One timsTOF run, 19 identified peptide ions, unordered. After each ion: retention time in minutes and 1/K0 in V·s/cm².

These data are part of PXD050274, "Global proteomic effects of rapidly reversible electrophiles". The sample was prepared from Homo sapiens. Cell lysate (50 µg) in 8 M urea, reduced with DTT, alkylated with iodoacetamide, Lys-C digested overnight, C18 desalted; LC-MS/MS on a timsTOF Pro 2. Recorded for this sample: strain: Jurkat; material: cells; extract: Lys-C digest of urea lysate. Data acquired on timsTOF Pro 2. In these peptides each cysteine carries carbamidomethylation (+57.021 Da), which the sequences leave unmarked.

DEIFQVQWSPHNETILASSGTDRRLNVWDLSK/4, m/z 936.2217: 41.3 min, 1/K0 1.053
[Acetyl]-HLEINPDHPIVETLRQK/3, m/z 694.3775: 30.7 min, 1/K0 0.924
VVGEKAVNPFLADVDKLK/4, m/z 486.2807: 35.1 min, 1/K0 0.814
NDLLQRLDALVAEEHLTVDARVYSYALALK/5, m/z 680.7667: 50.3 min, 1/K0 0.859
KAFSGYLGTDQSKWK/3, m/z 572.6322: 26.1 min, 1/K0 0.858
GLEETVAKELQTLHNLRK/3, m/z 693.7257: 38.4 min, 1/K0 0.903
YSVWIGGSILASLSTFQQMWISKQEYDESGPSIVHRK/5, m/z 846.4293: 54.2 min, 1/K0 0.987
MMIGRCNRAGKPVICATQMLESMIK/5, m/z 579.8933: 38.6 min, 1/K0 0.860
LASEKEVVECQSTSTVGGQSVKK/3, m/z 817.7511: 20.5 min, 1/K0 0.993
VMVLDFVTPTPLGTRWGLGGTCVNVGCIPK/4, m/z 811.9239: 48.3 min, 1/K0 1.047
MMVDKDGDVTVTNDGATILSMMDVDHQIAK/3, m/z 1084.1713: 41.5 min, 1/K0 1.188
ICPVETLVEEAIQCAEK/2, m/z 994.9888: 52.7 min, 1/K0 1.140
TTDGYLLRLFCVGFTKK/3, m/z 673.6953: 42.5 min, 1/K0 0.896
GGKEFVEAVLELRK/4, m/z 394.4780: 35.7 min, 1/K0 0.708
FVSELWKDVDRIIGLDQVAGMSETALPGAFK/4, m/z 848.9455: 53.1 min, 1/K0 1.039
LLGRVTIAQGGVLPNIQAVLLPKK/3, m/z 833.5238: 42.4 min, 1/K0 1.029
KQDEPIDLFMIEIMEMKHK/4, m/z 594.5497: 43.7 min, 1/K0 0.808
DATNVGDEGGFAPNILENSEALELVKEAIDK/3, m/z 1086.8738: 51.9 min, 1/K0 1.075
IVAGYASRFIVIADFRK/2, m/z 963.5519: 37.4 min, 1/K0 1.203